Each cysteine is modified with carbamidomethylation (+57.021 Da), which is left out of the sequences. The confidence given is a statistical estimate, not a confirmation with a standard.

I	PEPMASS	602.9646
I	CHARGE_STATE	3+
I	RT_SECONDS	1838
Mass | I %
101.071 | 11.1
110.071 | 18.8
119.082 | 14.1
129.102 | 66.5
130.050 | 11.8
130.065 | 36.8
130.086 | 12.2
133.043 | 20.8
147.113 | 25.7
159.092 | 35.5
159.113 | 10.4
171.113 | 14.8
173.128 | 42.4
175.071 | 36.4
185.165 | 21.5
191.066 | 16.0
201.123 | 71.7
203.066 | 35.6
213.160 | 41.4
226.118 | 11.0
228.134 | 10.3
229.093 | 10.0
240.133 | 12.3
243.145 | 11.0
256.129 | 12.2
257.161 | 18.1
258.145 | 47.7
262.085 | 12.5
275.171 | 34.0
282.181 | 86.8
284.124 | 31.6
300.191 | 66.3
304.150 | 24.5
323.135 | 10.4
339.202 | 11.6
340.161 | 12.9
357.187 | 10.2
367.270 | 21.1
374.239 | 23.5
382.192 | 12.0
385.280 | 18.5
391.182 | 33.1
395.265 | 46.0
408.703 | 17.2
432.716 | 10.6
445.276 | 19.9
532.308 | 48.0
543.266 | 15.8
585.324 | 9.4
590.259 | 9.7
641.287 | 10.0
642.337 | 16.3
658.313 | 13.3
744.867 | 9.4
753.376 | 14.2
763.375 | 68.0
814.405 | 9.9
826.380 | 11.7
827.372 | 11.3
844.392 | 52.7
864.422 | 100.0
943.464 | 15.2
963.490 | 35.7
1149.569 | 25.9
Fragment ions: 147.113 = y1, 275.171 = y2, 374.239 = y3, 445.276 = y4, 532.308 = y5, 763.375 = y7, 382.192 = y7++, 864.422 = y8, 432.716 = y8++, 963.490 = y9, 1149.569 = y10, 753.376 = y13++, 203.066 = b2, 658.313 = b6, 844.392 = b7, 943.464 = b8, 129.102 = y1-H2O, 130.086 = y1-NH3, 257.161 = y2-H2O, 258.145 = y2-NH3, 744.867 = y13-NH3++, 284.124 = b3-H2O, 641.287 = b6-NH3, 826.380 = b7-H2O, 827.372 = b7-NH3, 175.071 = a2, 171.113 = internal-AV, 173.128 = internal-VT-CO, 201.123 = internal-VT, 228.134 = internal-VQ, 229.093 = internal-NN, 243.145 = internal-NK, 262.085 = internal-TC, 357.187 = internal-NNK, 543.266 = internal-NNKW, 101.071 = immonium Q, 133.043 = immonium C(cam), 159.092 = immonium W
ID: DSVNNKWVTCASAVQK (0.99)
Modifications: only the fixed ones
Theoretical neutral mass: 1805.8730 Da
Precursor error: -0.6 ppm
Explained intensity: 64%
Bonds covered: 11 of 15
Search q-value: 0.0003
Protein: Titin (TTN, Q8WZ42)
Species: Homo sapiens
Measured neutral mass: 1805.872 Da
Residues the ladder does not order: D1-S2, N4-K6, C10-A11

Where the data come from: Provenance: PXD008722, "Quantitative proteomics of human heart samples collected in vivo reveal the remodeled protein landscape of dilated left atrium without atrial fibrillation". Source organism: Homo sapiens. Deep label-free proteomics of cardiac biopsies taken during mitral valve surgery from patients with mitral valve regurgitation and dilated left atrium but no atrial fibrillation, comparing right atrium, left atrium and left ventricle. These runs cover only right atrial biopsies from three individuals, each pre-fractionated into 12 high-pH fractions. Recorded for this sample: material: right atrium biopsy; clinical group: mitral valve regurgitation; fraction: 1. Cleavage enzyme: trypsin. Acquired on Q Exactive with HCD.